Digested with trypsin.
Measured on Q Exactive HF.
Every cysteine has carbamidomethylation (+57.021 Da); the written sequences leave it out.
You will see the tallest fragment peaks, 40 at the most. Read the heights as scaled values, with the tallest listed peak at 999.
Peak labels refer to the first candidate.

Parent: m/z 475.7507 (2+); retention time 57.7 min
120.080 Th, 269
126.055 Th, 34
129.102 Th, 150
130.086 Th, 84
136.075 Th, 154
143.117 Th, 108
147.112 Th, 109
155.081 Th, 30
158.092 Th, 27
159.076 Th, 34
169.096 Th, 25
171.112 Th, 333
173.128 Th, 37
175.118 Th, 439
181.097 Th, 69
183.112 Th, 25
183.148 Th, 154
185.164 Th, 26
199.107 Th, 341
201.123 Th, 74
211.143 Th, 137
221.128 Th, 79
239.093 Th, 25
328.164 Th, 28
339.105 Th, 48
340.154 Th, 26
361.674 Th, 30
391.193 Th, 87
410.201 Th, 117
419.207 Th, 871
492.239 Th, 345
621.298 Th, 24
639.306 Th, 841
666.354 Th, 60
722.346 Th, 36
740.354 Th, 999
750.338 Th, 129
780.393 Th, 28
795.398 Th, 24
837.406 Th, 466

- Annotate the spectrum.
  F immonium 120.08 | y1-NH3 158.09 | PT-CO internal 171.11 | y1 175.12 | PT-H2O internal 181.10 | a2 183.15 | PT internal 199.11 | b2 211.14 | y6-H2O^2 361.67 | y3 391.19 | y7-H2O^2 410.20 | y7^2 419.21 | y4 492.24 | y5-H2O 621.30 | y5 639.31 | y6-H2O 722.35 | y6 740.35 | y7 837.41

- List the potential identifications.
  IPTFTTDR [almost certain, 99%]

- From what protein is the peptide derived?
  Alpha collagen-like protein (M1SUN7), residues 160 to 167 (other genes whose proteins hold it: 1).

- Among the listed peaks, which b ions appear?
  b2.

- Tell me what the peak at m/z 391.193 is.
  m/z: 391.193 | Ion: y3 | Description: the last 3 residues (TDR), charge 1+